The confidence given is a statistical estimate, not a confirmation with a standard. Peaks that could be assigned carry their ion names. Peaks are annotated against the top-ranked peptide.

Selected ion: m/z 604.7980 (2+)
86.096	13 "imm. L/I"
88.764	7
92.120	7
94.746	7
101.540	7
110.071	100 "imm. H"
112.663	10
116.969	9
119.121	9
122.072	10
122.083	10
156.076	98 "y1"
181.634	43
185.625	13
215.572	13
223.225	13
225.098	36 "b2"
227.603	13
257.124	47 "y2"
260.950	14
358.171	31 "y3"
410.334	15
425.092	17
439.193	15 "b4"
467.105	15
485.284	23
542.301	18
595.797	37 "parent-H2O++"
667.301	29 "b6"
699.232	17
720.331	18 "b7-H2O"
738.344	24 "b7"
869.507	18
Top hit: HSDVLDAITTH - very high, 99%
PTMs: none
Chemical formula: C51H81N15O19
Calculated monoisotopic mass: 1207.5833 Da
Error: -1.5 ppm
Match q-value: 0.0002
Observed mass: 1207.581 Da
Cleavage: one end was not made by the enzyme
Residues the ladder does not order: H1-S2, D3-V4, L5-D6

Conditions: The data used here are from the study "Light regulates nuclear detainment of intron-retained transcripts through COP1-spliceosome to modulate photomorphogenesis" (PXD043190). The sample was taken from Arabidopsis thaliana. The sample: genotype: DCS2 overexpression (YFP tag); treatment: immunoprecipitation bait DCS2 (YFP tag). The proteins were cleaved with trypsin. Recorded with HCD fragmentation (instrument: Orbitrap Fusion).